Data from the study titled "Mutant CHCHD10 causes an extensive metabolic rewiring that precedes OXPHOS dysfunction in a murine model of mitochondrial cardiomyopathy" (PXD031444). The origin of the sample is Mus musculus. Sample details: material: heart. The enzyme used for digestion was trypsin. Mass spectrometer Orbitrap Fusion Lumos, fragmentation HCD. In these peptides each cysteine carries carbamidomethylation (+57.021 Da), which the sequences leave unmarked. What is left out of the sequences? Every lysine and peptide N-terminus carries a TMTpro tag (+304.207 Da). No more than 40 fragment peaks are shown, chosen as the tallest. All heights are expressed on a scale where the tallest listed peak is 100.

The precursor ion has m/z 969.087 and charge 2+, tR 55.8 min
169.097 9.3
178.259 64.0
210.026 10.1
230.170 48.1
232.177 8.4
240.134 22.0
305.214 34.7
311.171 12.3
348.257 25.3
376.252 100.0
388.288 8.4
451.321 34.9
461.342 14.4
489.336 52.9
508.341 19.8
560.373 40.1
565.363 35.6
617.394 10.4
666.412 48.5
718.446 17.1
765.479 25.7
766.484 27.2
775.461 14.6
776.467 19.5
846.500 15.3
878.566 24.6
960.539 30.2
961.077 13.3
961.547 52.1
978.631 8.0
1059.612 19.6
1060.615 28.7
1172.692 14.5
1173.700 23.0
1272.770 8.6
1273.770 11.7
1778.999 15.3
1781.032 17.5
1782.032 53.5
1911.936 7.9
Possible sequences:
1. AIAGTGANVIVTGGK (99%)
Mods: only the fixed ones
Formula: C73[13C]14H151N19[15N]4O25
Theoretical neutral mass: 1936.1603 Da
Intensity explained: 55%
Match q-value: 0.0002
Order taken from the database: none
Fragment ions:
305.214,tag ion
348.257,a1
376.252,b1
451.321,y1
461.342,a2
489.336,b2
508.341,y2
560.373,b3
565.363,y3
617.394,b4
666.412,y4
718.446,b5
765.479,y5
775.461,b6
846.500,b7
878.566,y6
960.539,b8
1059.612,b9
1172.692,b10